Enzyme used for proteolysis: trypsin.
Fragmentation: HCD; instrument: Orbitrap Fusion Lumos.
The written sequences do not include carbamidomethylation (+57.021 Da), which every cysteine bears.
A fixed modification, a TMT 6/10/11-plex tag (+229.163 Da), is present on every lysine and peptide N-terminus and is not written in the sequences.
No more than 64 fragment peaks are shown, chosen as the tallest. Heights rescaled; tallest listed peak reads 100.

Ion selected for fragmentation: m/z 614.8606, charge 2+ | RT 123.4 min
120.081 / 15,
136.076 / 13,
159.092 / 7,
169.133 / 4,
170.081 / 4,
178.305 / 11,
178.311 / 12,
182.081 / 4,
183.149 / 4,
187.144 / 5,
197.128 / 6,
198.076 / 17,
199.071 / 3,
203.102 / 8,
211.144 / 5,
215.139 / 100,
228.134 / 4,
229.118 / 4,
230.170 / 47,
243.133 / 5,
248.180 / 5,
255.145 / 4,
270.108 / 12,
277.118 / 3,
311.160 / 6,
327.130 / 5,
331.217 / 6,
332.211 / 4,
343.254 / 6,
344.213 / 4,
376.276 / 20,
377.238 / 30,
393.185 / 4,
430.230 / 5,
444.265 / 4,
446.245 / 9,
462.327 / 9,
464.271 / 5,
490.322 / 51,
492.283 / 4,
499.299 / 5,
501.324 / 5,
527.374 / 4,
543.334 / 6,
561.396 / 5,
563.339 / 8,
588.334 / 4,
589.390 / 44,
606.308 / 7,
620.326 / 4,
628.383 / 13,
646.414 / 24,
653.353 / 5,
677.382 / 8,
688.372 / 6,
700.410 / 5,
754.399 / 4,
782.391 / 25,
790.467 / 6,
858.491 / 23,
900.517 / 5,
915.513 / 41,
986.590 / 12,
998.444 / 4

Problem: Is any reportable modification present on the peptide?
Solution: None to report.

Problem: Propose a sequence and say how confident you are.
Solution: FLVGPDGVPV (0.99)

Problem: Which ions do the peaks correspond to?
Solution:
  120.081 F immonium
  197.128 y2-H2O
  215.139 y2
  230.170 whole tag
  270.108 GPD internal
  327.130 GPDG internal
  377.238 b1
  462.327 a2
  490.322 b2
  561.396 a3
  589.390 b3
  646.414 b4
  858.491 b6
  915.513 b7

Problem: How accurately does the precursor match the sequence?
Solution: Using the theoretical m/z of 614.8606, one obtains an error of 0.0 ppm.

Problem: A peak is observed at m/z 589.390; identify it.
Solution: The peak at m/z 589.390 comes from b3, that is, the first 3 residues (FLV), charge 1+.